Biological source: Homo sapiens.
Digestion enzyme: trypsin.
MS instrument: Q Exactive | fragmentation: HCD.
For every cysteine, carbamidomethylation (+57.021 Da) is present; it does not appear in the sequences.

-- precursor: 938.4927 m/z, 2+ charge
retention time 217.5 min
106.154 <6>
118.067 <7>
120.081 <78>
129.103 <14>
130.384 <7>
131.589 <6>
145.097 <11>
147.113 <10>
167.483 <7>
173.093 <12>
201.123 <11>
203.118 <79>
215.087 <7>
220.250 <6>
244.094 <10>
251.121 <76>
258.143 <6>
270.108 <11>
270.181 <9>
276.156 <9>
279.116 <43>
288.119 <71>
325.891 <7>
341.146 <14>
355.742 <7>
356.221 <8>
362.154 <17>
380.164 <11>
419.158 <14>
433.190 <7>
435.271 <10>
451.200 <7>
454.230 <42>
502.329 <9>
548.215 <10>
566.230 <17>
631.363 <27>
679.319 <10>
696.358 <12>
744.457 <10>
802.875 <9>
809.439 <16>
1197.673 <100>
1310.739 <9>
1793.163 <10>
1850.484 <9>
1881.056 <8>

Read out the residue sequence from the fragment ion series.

A neutral mass of 1874.971 Da follows from the precursor at m/z 938.4927 with charge 2+.

y series from the C-terminal end, starting value H2O + H+ (19.018):
y1 147.113: +128.095 = K
y2 276.156: +129.043 = E
y4 502.329: +226.173 = a gap consistent with L/I + L/I
y5 631.363: +129.034 = E
y6 744.457: +113.094 = L/I
y(n) 1197.673: +453.216 = a stretch of undetermined residues
y(n) 1310.739: +113.066 = L/I
What remains between the final y ion and the whole peptide (MH+)? 565.24 = a stretch of undetermined residues

b ions in order from the N-terminus, measured from a proton (1.007):
b2 279.116: +278.109 = a gap that fits D + Y, or F + M (order open)
b3 380.164: +101.048 = T
b4 451.200: +71.036 = A
b5 566.230: +115.030 = D
b6 679.319: +113.089 = L/I

What the steps support is <278.109>TADL<453.216>LE<226.173>EK; they leave the rest open. L is written for L/I.

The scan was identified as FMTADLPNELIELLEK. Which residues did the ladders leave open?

FM accounts for the 278.109 gap (calc. 278.109).
PNEL accounts for the 453.216 gap (calc. 453.222).
LL accounts for the 226.173 gap (calc. 226.168).
Total: 1874.970 Da calculated, 1874.971 Da from the precursor.

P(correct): 99%
Annotated peaks: 147.113: y(1) +K; 276.156: y(2) +E; 502.329: y(4) +LL; 631.363: y(5) +E; 744.457: y(6) +I; 1197.673: y(10); 1310.739: y(11) +L; 279.116: b(2) +FM; 380.164: b(3) +T; 451.200: b(4) +A; 566.230: b(5) +D; 679.319: b(6) +L; 129.103: y(1)-H2O; 258.143: y(2)-H2O; 362.154: b(3)-H2O; 433.190: b(4)-H2O; 548.215: b(5)-H2O; 251.121: a(2); 145.097: int(TA-CO); 173.093: int(TA); 244.094: int(NE); 270.108: int(TAD-H2O); 288.119: int(TAD); 341.146: int(PNE); 356.221: int(ELI); 419.158: int(MTAD); 454.230: int(LPNE); 696.358: int(PNELIE); 120.081: immonium F